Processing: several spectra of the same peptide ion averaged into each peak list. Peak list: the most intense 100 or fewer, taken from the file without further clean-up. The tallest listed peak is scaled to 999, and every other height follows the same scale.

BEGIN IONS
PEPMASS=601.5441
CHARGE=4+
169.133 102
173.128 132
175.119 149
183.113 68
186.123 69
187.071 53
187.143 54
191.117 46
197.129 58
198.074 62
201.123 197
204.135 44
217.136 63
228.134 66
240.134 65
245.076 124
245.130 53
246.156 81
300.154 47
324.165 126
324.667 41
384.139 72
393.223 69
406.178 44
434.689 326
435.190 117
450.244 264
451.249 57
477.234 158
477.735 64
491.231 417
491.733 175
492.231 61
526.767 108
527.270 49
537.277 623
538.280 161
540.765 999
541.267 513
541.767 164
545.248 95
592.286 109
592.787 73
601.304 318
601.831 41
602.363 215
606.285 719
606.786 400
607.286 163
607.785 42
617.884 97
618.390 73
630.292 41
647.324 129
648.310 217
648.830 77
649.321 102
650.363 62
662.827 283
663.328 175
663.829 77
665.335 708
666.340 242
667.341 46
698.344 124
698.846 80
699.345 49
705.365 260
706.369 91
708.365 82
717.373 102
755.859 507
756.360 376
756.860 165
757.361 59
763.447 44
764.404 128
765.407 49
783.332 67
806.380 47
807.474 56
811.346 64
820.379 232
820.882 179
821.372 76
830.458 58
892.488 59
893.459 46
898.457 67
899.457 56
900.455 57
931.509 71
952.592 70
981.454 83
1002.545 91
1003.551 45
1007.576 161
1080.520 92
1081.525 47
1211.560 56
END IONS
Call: RLC[Carbamidomethyl]DEHGIVMIADEVQSGFAR, almost certain, 99%
PTMs: carbamidomethylation on C3
Formula: C101H163N31O33S2
Taxon: Escherichia coli
Order taken from the database: R1-D4, E5-H6
Assigned peaks:
540.765	b9++
606.285	b10++
665.335	y6
537.277	y5
541.267	b9++ isotope
755.859	b13++
491.231	b8++
606.786	b10++ isotope
756.360	b13++ isotope
434.689	b7++
662.827	b11++
450.244	y4
666.340	y6 isotope
820.379	b14++
648.310	y6-NH3
820.882	b14++ isotope
491.733	b8++ isotope
663.328	b11++ isotope
756.860	b13++ 2nd isotope
541.767	b9++ 2nd isotope
607.286	b10++ 2nd isotope
538.280	y5 isotope
175.119	y1
647.324	y6-H2O
764.404	y7
324.165	y6-H2O++
245.076	internal DE
698.344	b12++
435.190	b7++ isotope
649.321	y6-NH3 isotope
545.248	b4
1080.520	b9
981.454	b8
246.156	y2
698.846	b12++ isotope
663.829	b11++ 2nd isotope
821.372	b14++ 2nd isotope
393.223	y3
228.134	internal VQ
811.346	b6
217.136	internal MI-CO
492.231	b8++ 2nd isotope
757.361	b13++ 3rd isotope
451.249	y4 isotope
1211.560	b10
187.071	internal AD
245.130	internal MI
765.407	y7 isotope
699.345	b12++ 2nd isotope
300.154	internal IAD
1081.525	b9 isotope
667.341	y6 2nd isotope
406.178	b6++
607.785	b10++ 3rd isotope
324.667	y6-H2O++ isotope

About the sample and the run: The sample comes from Escherichia coli. Ions fragmented via HCD.